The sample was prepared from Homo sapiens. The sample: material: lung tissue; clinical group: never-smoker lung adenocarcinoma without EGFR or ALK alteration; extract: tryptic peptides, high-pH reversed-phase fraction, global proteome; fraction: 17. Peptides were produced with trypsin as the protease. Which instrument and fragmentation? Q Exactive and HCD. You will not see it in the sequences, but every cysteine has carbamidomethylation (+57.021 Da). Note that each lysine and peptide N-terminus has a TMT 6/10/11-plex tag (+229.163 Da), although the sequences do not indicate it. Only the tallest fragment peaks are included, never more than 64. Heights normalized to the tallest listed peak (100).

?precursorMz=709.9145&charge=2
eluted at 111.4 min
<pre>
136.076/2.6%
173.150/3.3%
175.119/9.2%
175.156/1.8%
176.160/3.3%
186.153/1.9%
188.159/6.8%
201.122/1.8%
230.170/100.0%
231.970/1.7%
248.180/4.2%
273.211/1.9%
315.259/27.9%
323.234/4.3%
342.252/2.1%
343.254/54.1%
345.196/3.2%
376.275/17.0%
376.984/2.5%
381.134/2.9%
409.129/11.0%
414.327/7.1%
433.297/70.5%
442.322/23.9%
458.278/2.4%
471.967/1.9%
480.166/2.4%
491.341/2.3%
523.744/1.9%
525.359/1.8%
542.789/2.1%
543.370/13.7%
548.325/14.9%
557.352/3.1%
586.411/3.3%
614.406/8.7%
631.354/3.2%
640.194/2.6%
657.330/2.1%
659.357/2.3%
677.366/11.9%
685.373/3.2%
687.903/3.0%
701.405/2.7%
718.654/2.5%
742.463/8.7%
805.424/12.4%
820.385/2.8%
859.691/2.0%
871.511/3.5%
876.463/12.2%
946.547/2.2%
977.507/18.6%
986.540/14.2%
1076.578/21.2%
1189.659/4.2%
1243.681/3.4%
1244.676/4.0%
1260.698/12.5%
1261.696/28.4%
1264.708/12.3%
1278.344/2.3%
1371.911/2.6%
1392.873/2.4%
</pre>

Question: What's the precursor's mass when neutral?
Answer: Take the m/z, subtract 1.00728, multiply what remains by 2, and you get 1417.814 Da.

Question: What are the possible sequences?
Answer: IVTAQEN[Deamidated]GK
Reliability: very strong

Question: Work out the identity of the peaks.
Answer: [(230.170, "intact tag"), (433.297, "y2"), (343.254, "b1"), (315.259, "a1"), (442.322, "b2"), (1076.578, "y8"), (977.507, "y7"), (376.275, "y1"), (548.325, "y3"), (986.540, "b7"), (543.370, "b3"), (805.424, "y5"), (876.463, "y6"), (677.366, "y4"), (614.406, "b4"), (742.463, "b5"), (414.327, "a2"), (871.511, "b6"), (586.411, "a4"), (701.405, "precursor-NH3^2"), (659.357, "y4-H2O"), (201.122, "internal VT"), (525.359, "b3-H2O")]

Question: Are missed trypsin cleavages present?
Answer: The peptide contains none.

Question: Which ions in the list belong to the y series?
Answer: y1, y2, y3, y4, y5, y6, y7 and y8.